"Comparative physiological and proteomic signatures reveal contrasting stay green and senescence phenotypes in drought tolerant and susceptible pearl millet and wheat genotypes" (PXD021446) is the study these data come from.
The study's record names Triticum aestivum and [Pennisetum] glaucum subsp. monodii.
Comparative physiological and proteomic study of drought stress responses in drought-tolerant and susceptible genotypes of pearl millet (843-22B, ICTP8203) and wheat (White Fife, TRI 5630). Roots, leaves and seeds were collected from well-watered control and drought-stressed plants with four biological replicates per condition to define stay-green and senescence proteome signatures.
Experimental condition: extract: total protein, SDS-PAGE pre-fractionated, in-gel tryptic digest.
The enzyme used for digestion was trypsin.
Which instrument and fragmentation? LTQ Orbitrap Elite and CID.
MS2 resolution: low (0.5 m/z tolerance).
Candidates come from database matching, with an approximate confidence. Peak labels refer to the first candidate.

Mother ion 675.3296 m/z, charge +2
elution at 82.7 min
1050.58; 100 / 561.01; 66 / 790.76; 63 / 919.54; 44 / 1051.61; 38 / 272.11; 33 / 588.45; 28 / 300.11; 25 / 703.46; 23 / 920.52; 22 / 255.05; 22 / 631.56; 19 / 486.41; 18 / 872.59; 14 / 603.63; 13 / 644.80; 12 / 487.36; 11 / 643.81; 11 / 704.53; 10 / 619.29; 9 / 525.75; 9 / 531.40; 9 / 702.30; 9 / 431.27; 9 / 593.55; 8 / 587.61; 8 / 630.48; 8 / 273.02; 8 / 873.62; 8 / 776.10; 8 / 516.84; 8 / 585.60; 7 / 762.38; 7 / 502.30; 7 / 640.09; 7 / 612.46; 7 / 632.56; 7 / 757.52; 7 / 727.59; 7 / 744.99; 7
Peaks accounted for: 531.40: y5 | 588.45: y6 +G | 703.46: y7 +D | 919.54: y9 +ES | 1050.58: y10 +M | 525.75: y10++ | 300.11: b2 +WL | 431.27: b3 +M | 762.38: b6 +ESD | 516.84: y10-H2O++ | 272.11: a2 | 619.29: a5 | 704.53: y7 isotope | 920.52: y9 isotope | 1051.61: y10 isotope
Matches:
1. WLMESDGGSVLR (confidence 99%)
Share of listed intensity explained: 51%; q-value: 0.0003